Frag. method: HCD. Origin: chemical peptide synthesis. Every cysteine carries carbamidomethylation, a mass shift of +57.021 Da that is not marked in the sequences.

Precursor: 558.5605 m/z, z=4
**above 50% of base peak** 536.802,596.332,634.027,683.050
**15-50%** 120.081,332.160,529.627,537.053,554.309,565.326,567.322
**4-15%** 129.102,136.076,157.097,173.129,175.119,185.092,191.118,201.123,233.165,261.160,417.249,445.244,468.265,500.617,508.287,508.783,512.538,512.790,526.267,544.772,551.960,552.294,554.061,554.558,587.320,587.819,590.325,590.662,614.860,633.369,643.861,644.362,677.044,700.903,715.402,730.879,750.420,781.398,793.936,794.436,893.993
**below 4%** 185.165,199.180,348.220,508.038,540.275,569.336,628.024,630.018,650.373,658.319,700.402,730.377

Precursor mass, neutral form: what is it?
With 1.00728 as the proton mass, (m/z − 1.00728) × 4 = 2230.213 Da.

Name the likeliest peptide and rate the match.
  SPFLSLSPHQQWKPGLPRR 99%

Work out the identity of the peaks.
{"120.081": "imm F", "157.097": "a2", "173.129": "internal LS-CO", "175.119": "y1", "185.092": "b2", "201.123": "internal LS", "233.165": "internal FL-CO", "261.160": "internal FL", "332.160": "b3", "348.220": "y6 2+", "417.249": "a4", "445.244": "b4", "468.265": "y11 3+", "500.617": "y12 3+", "512.538": "y17 4+", "512.790": "y17 4+ isotope", "529.627": "y13 3+", "536.802": "y18 4+", "537.053": "y18 4+ isotope", "554.061": "parent-H2O 4+", "554.309": "parent-NH3 4+", "554.558": "parent-NH3 4+ isotope", "567.322": "y14 3+", "569.336": "y9 2+", "596.332": "y15 3+", "633.369": "y10 2+", "634.027": "y16 3+", "683.050": "y17 3+", "715.402": "y18 3+", "750.420": "y12 2+", "793.936": "y13 2+", "794.436": "y13 2+ isotope", "893.993": "y15 2+"}